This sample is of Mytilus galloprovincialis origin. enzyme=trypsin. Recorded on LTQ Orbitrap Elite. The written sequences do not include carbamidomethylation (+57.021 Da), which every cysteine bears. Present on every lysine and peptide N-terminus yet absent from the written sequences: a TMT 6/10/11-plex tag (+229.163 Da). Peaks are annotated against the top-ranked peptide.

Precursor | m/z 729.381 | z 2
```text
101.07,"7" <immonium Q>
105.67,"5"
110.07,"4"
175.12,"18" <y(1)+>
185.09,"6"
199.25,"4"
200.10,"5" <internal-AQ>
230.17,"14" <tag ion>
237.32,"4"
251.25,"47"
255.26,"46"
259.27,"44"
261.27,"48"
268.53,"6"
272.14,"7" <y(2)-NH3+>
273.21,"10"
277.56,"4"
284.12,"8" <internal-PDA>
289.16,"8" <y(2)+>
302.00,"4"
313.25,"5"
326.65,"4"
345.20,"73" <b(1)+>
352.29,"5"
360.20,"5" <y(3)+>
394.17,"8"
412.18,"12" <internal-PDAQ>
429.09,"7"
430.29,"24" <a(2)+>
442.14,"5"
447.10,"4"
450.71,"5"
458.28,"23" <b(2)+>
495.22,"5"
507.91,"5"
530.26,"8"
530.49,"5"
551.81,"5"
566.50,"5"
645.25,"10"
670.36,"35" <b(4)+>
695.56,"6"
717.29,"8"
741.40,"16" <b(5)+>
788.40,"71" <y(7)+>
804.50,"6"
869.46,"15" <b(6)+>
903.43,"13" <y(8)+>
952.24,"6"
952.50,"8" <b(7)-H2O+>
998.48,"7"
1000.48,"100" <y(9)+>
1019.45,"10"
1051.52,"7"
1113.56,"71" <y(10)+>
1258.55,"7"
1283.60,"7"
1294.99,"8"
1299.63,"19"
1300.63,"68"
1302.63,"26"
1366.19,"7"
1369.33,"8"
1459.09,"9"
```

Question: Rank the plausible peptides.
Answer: DIPDAQTQANR
Conf.: 99%
Close rivals: none

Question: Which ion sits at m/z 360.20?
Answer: The signal at m/z 360.20 is annotated y(3)+: the last 3 residues (ANR), charge 1+.

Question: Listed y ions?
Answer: y1, y2, y3, y7, y8, y9 and y10.